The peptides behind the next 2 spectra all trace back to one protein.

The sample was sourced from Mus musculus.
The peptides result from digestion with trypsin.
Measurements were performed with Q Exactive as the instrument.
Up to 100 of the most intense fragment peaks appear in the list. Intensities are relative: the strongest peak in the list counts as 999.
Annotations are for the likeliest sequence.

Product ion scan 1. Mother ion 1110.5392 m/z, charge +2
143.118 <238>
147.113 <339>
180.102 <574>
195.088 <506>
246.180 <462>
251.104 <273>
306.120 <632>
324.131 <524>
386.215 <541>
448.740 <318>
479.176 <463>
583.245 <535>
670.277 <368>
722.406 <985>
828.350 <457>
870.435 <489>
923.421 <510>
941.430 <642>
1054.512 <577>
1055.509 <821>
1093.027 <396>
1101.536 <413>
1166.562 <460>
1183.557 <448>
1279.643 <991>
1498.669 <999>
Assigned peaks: 147.113 = y1, 246.180 = y2, 722.406 = y6, 1166.562 = y10, 1279.643 = y11, 195.088 = b2, 324.131 = b3, 583.245 = b6, 670.277 = b7, 828.350 = b9, 941.430 = b10, 1054.512 = b11, 1183.557 = b12, 1498.669 = b15, 306.120 = b3-H2O, 923.421 = b10-H2O, 1101.536 = precursor-H2O^2, 479.176 = internal-EADY
ID: HGETSASASLLEEADYEALVK (99%)

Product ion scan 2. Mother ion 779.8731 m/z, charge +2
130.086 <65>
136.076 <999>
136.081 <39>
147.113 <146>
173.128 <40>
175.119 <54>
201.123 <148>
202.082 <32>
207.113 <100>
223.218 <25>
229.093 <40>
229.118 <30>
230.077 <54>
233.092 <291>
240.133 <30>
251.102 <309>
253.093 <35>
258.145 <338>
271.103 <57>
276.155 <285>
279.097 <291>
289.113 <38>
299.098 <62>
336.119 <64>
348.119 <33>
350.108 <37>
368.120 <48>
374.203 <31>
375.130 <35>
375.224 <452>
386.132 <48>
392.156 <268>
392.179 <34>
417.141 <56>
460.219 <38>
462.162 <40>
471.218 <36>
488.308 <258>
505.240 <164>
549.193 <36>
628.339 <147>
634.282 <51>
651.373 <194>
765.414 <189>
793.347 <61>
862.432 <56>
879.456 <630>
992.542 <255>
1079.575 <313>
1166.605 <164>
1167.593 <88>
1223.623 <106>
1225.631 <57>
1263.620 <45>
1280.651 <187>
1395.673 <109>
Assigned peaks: 147.113 = y1, 276.155 = y2, 375.224 = y3, 488.308 = y4, 651.373 = y5, 765.414 = y6, 879.456 = y7, 992.542 = y8, 1079.575 = y9, 1166.605 = y10, 1223.623 = y11, 1280.651 = y12, 1395.673 = y13, 279.097 = b2, 336.119 = b3, 130.086 = y1-NH3, 258.145 = y2-H2O, 862.432 = y7-NH3, 1263.620 = y12-NH3, 375.130 = b4-H2O, 462.162 = b5-H2O, 549.193 = b6-H2O, 251.102 = a2, 173.128 = internal-SI-CO, 201.123 = internal-SI, 202.082 = internal-GGS, 229.093 = internal-NN, 229.118 = internal-VE, 230.077 = internal-DGG, 289.113 = internal-GGSS, 392.156 = internal-NNY, 505.240 = internal-INNY, 136.076 = Imm-Y
ID: YDGGSSINNYIVEK (99%)

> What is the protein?
Titin (Ttn, A2ASS6).